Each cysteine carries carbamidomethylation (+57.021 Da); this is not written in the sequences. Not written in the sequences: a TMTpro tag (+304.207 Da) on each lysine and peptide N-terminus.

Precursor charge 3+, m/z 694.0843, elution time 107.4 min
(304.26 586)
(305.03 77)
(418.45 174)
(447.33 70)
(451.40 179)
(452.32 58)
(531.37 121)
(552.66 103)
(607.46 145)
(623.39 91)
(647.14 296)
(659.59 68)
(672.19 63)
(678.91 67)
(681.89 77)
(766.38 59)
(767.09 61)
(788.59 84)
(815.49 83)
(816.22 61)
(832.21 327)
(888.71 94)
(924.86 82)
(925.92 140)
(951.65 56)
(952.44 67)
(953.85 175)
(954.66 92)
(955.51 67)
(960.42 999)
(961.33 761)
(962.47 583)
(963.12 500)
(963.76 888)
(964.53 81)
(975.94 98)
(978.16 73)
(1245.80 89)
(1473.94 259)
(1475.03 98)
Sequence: ILQETLNELDKR (confident)
PTMs: only the fixed ones | Molecular formula: C79[13C]14H160N20[15N]4O28 | Monoisotopic mass: 2079.2185 Da | Intensity explained: 32% | Protein match: Signal transducer and activator of transcription 2 (STAT2, P52630) | Protein positions: 198-209 | Observed mass: 2079.231 Da | Order taken from the database: T5-E8, L9-D10
Assigned peaks: y2 607.46, y2++ 304.26, y8++ 647.14, y11++ 832.21, b2 531.37, b3 659.59, b4 788.59, b8 1245.80, b8++ 623.39, b10 1473.94, b11++ 953.85, y10-H2O++ 766.38, b1 or y4++ 418.45, b10 isotope 1475.03

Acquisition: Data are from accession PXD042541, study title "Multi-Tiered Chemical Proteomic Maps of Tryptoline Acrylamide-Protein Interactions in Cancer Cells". Source organism: Homo sapiens. Human cancer cells treated with alkynylated stereoprobes; labelled proteins enriched and analysed by multiplexed chemoproteomic LC-MS/MS on Orbitrap Fusion/Eclipse. Experimental condition: strain: Ramos; material: cells. Proteolysis was carried out with trypsin. Fragmentation | CID. The fragment scans are low resolution (about ±0.5 m/z).